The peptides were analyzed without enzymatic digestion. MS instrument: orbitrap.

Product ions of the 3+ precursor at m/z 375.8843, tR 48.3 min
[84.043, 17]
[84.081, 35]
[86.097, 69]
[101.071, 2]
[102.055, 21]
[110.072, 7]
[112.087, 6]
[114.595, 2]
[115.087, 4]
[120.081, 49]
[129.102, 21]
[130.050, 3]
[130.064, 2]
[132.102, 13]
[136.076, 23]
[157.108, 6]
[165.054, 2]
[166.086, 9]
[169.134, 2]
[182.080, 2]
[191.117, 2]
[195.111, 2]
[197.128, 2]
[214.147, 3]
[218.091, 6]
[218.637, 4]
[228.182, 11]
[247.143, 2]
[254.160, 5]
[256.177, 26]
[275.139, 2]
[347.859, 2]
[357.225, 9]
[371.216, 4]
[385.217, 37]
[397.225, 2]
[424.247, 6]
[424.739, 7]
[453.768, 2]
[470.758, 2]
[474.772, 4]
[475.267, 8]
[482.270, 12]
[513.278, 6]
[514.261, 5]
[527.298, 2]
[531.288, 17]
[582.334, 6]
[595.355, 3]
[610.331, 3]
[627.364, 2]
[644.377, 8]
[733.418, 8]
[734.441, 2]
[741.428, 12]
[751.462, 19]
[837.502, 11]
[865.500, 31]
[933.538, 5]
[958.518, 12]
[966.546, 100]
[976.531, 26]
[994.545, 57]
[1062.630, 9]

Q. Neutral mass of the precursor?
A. 1124.631 Da, found by subtracting 1.00728 from the m/z and multiplying the difference by 3.

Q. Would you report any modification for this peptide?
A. No, none to report.

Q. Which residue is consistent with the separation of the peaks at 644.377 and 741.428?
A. Delta = 97.051; match: proline (P) (residue mass 97.053).

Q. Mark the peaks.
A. imm. E-H2O (84.043), imm. L/I (86.097), imm. E (102.055), imm. R-NH3 (112.087), b2-NH3++ (120.081), y1 (132.102), a2 (228.182), b2 (256.177), a3 (357.225), y6++ (371.216), b3 (385.217), b7-H2O++ (424.247), b7-NH3++ (424.739), b4 (482.270), y4-H2O (513.278), y4-NH3 (514.261), y4 (531.288), b5 (595.355), int(PLRNE) (610.331), y5 (644.377), b6-NH3 (734.441), y6 (741.428), b6 (751.462), a7 (837.502), b7 (865.500), a8 (966.546), b8-H2O (976.531), b8 (994.545)

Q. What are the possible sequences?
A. {"RVEPLRNEL": "very high"}

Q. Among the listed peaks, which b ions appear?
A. b2, b3, b4, b5, b6, b7 and b8.